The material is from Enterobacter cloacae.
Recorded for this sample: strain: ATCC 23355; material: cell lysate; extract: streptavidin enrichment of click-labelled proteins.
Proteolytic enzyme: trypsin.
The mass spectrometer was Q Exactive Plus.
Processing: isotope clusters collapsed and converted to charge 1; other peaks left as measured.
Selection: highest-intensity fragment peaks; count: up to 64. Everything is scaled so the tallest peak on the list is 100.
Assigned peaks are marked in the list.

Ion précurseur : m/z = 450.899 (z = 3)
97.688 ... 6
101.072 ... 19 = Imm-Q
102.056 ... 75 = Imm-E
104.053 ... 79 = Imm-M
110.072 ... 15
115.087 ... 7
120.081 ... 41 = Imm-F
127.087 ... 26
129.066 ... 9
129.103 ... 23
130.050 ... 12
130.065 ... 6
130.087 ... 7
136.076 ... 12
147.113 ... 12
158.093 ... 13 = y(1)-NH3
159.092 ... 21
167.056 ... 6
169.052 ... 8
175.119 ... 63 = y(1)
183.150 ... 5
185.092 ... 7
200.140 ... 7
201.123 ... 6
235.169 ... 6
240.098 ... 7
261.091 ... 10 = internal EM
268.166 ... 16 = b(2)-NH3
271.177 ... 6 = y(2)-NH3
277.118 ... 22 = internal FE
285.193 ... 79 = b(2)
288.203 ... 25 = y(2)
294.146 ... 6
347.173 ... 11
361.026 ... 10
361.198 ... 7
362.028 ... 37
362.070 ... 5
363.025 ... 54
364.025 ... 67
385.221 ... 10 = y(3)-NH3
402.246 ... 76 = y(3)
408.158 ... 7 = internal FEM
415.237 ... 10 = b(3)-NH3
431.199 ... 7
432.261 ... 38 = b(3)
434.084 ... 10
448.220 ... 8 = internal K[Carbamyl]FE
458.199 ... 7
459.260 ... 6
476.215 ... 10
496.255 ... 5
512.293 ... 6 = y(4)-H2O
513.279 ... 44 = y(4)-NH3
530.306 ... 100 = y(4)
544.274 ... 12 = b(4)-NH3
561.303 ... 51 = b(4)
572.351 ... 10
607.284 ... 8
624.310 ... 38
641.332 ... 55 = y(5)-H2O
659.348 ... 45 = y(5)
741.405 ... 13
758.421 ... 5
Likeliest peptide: IK[Carbamyl]FEMEQNLR
ID confidence: about even, 50%
Also possible: [Carbamyl]-IKFEMEQNLR [less likely, 35%]
Taxon: Homo sapiens
Measured neutral mass: 1349.675 Da